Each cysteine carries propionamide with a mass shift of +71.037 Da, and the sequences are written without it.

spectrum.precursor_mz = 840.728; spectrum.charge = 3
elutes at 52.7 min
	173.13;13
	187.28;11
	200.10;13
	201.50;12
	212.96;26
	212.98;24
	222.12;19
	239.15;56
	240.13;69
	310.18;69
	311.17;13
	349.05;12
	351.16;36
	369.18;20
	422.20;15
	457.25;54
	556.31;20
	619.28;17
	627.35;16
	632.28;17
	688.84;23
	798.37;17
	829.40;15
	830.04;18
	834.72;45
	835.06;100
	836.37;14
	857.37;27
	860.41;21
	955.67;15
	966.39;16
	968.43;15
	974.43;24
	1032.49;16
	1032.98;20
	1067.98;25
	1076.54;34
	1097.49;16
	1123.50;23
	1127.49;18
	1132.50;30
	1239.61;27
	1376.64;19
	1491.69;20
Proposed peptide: QKEAETDNLDHYTNAYAVFYK (99%)
Chemical formula: C113H162N28O38; Monoisotopic mass: 2519.1605 Da; Share of listed intensity explained: 65%; Backbone bonds with an ion: 10 of 20; From protein: Glycine N-acyltransferase-like protein (GLYATL3, E1BI09)
Peaks accounted for:
  239.15 b2-H2O
  240.13 b2-NH3
  310.18 y2
  369.18 b3-NH3
  457.25 b4
  556.31 y4
  627.35 y5
  632.28 b11-H2O^2
  688.84 y11^2
  834.72 precursor-H2O^3
  835.06 precursor-NH3^3
  857.37 b15-NH3^2
  974.43 b17-NH3^2
  1067.98 y18^2
  1076.54 y9
  1097.49 b19-NH3^2
  1123.50 y19-H2O^2
  1127.49 b10-NH3
  1132.50 y19^2
  1239.61 y10
  1491.69 y12

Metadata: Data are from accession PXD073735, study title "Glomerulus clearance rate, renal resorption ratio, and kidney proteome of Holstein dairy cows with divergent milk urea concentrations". The sample is from Bos taurus. Protease: trypsin. Analysis was carried out on Q Exactive HF.